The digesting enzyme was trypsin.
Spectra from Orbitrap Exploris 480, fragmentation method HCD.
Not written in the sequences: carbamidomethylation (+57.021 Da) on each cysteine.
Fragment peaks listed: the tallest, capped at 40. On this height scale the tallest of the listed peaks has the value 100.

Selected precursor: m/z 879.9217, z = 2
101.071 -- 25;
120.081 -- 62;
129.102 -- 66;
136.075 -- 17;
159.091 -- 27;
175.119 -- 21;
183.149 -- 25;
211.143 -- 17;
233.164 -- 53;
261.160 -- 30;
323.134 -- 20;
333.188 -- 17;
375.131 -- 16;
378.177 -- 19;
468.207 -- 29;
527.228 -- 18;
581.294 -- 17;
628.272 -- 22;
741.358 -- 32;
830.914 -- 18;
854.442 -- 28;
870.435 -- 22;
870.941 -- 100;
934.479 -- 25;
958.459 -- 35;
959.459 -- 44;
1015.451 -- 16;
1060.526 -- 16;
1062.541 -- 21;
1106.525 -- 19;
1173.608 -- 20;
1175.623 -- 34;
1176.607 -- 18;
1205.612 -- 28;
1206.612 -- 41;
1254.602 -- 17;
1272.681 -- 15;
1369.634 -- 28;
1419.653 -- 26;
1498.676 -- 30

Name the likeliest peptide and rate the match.
FLEDGDEVILTGYCK
Assignment confidence: fairly high

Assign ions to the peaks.
527.228: y4
628.272: y5
741.358: y6
854.442: y7
1254.602: y11
1369.634: y12
1498.676: y13
261.160: b2
129.102: y1-H2O
233.164: a2
120.081: F immonium
136.075: Y immonium

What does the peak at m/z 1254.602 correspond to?
m/z 1254.602: y11, the last 11 residues (GDEVILTGYCK), charge 1+.

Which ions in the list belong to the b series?
b2.